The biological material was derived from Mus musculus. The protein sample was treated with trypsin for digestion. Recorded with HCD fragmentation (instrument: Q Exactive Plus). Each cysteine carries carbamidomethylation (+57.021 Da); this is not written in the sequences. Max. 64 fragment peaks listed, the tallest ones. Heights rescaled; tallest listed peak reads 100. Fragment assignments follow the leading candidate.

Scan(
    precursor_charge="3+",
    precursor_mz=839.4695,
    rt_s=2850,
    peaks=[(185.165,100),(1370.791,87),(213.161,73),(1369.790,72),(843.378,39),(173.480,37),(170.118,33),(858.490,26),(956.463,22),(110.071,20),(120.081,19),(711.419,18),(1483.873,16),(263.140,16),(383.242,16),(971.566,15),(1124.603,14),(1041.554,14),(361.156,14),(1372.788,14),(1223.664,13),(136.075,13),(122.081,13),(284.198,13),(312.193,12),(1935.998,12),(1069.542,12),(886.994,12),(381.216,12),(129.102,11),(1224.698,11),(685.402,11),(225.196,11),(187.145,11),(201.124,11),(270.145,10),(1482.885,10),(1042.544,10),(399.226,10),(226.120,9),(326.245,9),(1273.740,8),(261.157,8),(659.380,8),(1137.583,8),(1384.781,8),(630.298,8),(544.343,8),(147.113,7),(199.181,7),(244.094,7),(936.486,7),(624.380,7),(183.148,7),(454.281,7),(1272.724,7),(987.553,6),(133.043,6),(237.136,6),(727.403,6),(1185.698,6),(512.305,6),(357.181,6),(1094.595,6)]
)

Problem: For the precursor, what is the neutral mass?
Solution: 2515.387 Da. Working: subtract the proton mass 1.00728 from the m/z, then multiply by 3.

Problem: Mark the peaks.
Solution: 147.113 = y1 +K, 383.242 = y3 +HV, 454.281 = y4 +A, 624.380 = y6 +GL, 711.419 = y7 +S, 858.490 = y8 +F, 971.566 = y9 +L, 1185.698 = y10 +K(hib), 1272.724 = y11 +S, 1369.790 = y12 +P, 685.402 = y12^2+, 1482.885 = y13 +L, 213.161 = b2 +VI, 326.245 = b3 +L, 129.102 = y1-H2O, 185.165 = a2, 361.156 = int. SCL, 381.216 = int. PSK(hib)-H2O, 399.226 = int. PSK(hib), 659.380 = int. PSK(hib)LF, 110.071 = immonium H, 120.081 = immonium F, 133.043 = immonium C(cam), 1370.791 = y12 iso1

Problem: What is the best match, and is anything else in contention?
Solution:
- VILSSSSSCLLPSK(hib)LFSGLAHVK	0.90

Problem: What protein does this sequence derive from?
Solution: Lambda-crystallin homolog (Cryl1, Q99KP3), residues 117 to 139.

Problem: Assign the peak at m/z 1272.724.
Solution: The ion observed at m/z 1272.724 is y11. It represents the last 11 residues (SKLFSGLAHVK), charge 1+.

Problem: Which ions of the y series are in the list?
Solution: y1, y3, y4, y6, y7, y8, y9, y10, y11, y12 and y13.

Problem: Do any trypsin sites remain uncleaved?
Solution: Zero.